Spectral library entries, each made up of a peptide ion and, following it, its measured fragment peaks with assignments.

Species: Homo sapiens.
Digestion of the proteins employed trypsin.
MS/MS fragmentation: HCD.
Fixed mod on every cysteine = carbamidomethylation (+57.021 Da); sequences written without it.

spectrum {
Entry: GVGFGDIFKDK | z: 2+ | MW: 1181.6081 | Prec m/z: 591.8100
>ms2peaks
120.082	55% <Imm-F>
129.103	100% <a2>
130.087	11% <y1-NH3>
132.081	3%
147.114	10% <y1>
157.098	20% <b2>
159.093	7%
169.098	3%
175.120	7%
177.103	40% <internal-GF-CO>
179.082	3%
185.093	4%
201.125	4%
205.099	11% <internal-GF>
214.120	14% <b3>
226.119	9%
231.151	12%
233.167	3% <internal-IF-CO>
240.136	4%
244.131	6% <y2-H2O>
245.115	3% <y2-NH3>
249.125	7%
259.146	10%
261.161	3% <internal-IF>
262.119	3% <internal-GFG>
262.142	20% <y2>
276.172	18% <internal-FK>
277.121	6%
286.141	10% <internal-GDI>
310.178	4%
315.184	4%
316.168	3%
320.125	5% <internal-FGD>
333.193	7%
372.227	7% <y3-H2O>
377.147	8% <internal-GFGD>
388.189	5%
390.238	12% <y3>
391.198	6% <internal-FKD>
405.217	5%
414.275	3%
433.211	5% <internal-FGDI>
462.239	4%
490.232	3%
498.202	6%
504.288	5% <internal-DIFK>
519.296	5% <y4-H2O>
537.313	47% <y4>
637.303	3%
650.392	22% <y5>
676.332	10%
707.418	3%
765.415	10% <y6>
768.431	3%
794.452	6%
804.434	3% <y7-H2O>
805.421	4% <y7-NH3>
822.438	36% <y7>
862.415	4%
880.430	4%
907.542	5%
969.517	5% <y8>
1008.525	3% <y9-H2O>
1026.531	28% <y9>
}
Confidence in the match: 90%

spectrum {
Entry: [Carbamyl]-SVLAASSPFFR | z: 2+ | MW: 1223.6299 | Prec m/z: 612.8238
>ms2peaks
110.072	4%
120.081	3% <Imm-F>
131.045	3% <b1>
133.061	16%
134.993	3%
139.325	2%
146.060	3%
157.133	9% <internal-LA-CO>
159.113	7%
161.240	2%
169.097	2%
174.055	3%
175.119	11% <y1>
178.053	3%
184.108	3%
185.129	11% <internal-LA>
185.165	2% <internal-VL-CO>
199.180	10%
202.118	2% <a2>
203.139	2%
210.025	3%
212.103	93% <b2-H2O>
213.160	2% <internal-VL>
227.175	2%
230.113	65% <b2>
256.166	2% <internal-LAA>
274.176	2%
283.140	2%
284.196	7% <internal-VLA>
300.191	3%
315.202	10% <a3>
322.188	2% <y2>
324.462	2%
343.197	80% <b3>
356.069	3%
357.066	3%
373.368	2%
396.919	2%
396.934	3%
414.234	47% <b4>
446.202	3%
485.271	7% <b5>
549.281	7% <y4-NH3>
554.292	2% <b6-H2O>
566.309	28% <y4>
653.341	31% <y5>
686.769	2%
721.138	6%
738.082	2%
740.372	60% <y6>
750.340	3%
767.366	4%
793.398	4% <y7-H2O>
811.410	100% <y7>
827.440	3%
846.421	2%
864.435	3% <y8-H2O>
870.883	2%
882.447	98% <y8>
902.738	2%
977.527	2% <y9-H2O>
995.530	21% <y9>
1243.213	2%
1245.750	2%
}
Confidence in the match: 99%